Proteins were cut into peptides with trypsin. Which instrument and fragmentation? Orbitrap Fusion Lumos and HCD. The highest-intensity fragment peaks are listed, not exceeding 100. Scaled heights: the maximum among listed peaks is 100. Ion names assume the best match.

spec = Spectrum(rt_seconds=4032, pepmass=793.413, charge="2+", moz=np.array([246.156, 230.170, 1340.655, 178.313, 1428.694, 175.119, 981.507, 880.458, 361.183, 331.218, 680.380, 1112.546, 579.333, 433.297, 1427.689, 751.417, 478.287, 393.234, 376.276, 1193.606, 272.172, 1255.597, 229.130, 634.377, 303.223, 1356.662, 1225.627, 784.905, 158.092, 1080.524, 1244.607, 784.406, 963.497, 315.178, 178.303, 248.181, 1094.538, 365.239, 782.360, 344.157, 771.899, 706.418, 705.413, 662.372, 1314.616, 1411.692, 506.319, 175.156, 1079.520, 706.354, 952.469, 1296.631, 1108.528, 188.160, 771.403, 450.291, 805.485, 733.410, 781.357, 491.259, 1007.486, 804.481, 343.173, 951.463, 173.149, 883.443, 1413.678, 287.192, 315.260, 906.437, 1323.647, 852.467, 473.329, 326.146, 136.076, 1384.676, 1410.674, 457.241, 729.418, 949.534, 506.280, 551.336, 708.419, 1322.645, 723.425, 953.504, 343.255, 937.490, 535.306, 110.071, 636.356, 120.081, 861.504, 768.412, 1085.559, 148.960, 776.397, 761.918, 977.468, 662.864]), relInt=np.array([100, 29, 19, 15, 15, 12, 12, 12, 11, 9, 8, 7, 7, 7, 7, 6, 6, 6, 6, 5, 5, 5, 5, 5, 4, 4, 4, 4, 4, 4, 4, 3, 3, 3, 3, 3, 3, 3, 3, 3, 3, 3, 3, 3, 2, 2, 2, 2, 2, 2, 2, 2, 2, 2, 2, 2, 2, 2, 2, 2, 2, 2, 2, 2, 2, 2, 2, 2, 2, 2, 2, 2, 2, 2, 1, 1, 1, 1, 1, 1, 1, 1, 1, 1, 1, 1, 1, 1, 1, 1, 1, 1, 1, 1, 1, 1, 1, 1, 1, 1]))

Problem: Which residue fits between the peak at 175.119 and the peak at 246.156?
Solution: The gap equals 71.037 and corresponds to alanine (A), which has a residue mass of 71.037.

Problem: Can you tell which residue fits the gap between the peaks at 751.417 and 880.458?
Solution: Between the peaks lies a gap of 129.041, matching glutamate (E), for which the residue mass is 129.043.

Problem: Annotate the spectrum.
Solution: y1 +R 175.119; y2 +A 246.156; y3 +N(+0.98) 361.183; y6 +TML 706.354; y8 +AE 906.437; y9 +T 1007.486; y10 +T 1108.528; y11 +F 1255.597; b1 +(+229.16)-T 331.218; b2 +F 478.287; b3 +T 579.333; b4 +T 680.380; b5 +A 751.417; b6 +E 880.458; b7 +T 981.507; b8 +M 1112.546; b9 +L 1225.627; b10 +N(+0.98) 1340.655; b11 +A 1411.692; y1-NH3 158.092; y2-NH3 229.130; y3-H2O 343.173; y3-NH3 344.157; y4-NH3 457.241; b4-H2O 662.372; b5-H2O 733.410; b7-H2O 963.497; b8-H2O 1094.538; b10-H2O 1322.645; b10-NH3 1323.647; a1 303.223; a2 450.291; a3 551.336; a5 723.425; a6 852.467; prec-H2O²⁺ 784.406; imm F 120.081; intact tag 230.170; prec-H2O²⁺ 13C 784.905

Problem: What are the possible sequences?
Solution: {"(+229.16)-TFTTAETMLN(+0.98)AR": 0.99}

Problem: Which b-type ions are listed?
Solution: b1, b2, b3, b4, b5, b6, b7, b8, b9, b10 and b11.

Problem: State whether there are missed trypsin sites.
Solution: There are none.

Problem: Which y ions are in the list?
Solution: y1, y2, y3, y6, y8, y9, y10 and y11.

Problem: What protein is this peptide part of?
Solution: Glucose-6-phosphate isomerase, cytosolic (PGIC, P34795), residues 215 to 226; the same sequence is also encoded elsewhere (other genes: 1).